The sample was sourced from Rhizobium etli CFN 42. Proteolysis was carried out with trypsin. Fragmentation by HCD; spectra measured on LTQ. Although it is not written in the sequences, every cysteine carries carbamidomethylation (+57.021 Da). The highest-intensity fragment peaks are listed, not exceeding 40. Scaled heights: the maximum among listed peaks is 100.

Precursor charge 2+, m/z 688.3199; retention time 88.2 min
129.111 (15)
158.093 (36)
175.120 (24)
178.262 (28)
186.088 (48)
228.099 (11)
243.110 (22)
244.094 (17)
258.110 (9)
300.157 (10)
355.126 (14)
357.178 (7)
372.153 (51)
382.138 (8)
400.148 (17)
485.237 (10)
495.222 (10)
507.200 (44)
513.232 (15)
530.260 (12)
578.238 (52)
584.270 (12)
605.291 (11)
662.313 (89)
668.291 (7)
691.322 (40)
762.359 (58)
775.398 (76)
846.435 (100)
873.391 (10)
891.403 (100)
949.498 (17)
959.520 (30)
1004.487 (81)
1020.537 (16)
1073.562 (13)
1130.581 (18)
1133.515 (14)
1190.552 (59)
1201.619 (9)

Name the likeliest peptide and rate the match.
1) NAGEIEALAGCDR (0.99)

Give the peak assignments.
y1 = 175.120, y4 = 507.200, y5 = 578.238, y6 = 691.322, y7 = 762.359, y8 = 891.403, y9 = 1004.487, y11 = 1190.552, b2 = 186.088, b3 = 243.110, b4 = 372.153, b5 = 485.237, y8-H2O = 873.391, b4-NH3 = 355.126, b7-NH3 = 668.291, a2 = 158.093, AGE internal = 258.110, GEI internal = 300.157

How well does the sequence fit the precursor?
By calculation the m/z is 688.3172, which means an error of +4.0 ppm.

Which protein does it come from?
Transaldolase (tal, Q2K414), residues 228 to 240.

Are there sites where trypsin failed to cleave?
Zero.